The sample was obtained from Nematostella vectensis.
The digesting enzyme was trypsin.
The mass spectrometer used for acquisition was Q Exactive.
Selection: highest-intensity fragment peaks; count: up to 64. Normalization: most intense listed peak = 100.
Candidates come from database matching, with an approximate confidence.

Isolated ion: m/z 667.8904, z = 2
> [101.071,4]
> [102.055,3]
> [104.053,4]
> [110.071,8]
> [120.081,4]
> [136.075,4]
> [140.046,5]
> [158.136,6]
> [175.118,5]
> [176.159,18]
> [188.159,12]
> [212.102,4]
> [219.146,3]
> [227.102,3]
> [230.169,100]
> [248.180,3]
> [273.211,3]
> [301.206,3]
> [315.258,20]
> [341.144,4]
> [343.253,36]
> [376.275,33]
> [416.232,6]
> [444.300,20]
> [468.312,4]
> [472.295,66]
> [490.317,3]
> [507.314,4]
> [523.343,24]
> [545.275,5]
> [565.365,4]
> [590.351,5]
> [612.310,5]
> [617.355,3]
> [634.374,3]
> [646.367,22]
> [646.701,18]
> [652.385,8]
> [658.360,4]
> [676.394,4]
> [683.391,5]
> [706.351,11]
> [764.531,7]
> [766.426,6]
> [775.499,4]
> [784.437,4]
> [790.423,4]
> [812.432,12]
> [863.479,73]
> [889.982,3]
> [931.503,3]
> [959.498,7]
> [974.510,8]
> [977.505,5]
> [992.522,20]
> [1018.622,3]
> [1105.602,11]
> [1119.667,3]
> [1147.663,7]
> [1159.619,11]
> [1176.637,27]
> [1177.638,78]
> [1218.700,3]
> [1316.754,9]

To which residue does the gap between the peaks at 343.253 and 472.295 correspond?
Peak-to-peak difference 129.042; matches glutamate (E), residue mass 129.043.

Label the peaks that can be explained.
102.055 → imm E
120.081 → imm F
212.102 → internal-PN
227.102 → internal-EP
230.169 → tag ion
315.258 → a1
341.144 → internal-EPN
343.253 → b1
376.275 → y1
444.300 → a2
472.295 → b2
523.343 → y2
634.374 → y3-H2O
652.385 → y3
683.391 → b4
766.426 → y4
784.437 → a5
812.432 → b5
863.479 → y5
931.503 → a6
959.498 → b6
974.510 → y6-H2O
992.522 → y6

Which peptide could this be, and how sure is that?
{"[+229.1629]-LEPNEFK[+229.1629]": "99%"}